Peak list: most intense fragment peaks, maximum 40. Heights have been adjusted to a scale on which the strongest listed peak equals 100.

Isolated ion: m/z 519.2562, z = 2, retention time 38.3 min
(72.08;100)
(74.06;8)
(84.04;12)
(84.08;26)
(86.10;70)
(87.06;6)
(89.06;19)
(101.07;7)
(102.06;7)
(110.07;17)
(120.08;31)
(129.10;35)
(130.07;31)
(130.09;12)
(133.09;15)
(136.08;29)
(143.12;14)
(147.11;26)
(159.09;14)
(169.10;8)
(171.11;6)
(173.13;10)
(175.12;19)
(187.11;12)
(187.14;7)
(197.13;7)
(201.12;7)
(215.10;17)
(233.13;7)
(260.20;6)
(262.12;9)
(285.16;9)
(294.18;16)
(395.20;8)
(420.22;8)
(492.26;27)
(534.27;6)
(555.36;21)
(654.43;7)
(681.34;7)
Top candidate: VDAAFNWSK
Probability correct: 0.99
Error: +0.1 ppm | Cleavages seen: 5 of 8 | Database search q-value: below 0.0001 | Observed mass: 1036.498 Da
Fragment annotation:
  147.11 y(1)+
  420.22 y(3)+
  534.27 y(4)+
  681.34 y(5)+
  215.10 b(2)+
  129.10 y(1)-H2O+
  130.09 y(1)-NH3+
  187.11 a(2)+
  72.08 immonium V
  84.08 immonium K-NH3
  87.06 immonium N
  120.08 immonium F
  159.09 immonium W

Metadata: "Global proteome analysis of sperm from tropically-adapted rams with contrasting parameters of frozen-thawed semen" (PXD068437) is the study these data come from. In terms of species, the sample is from Ovis aries. Conditions of this sample: strain: hair sheep. The peptides come from proteins digested with trypsin. Instrument | Q Exactive Plus.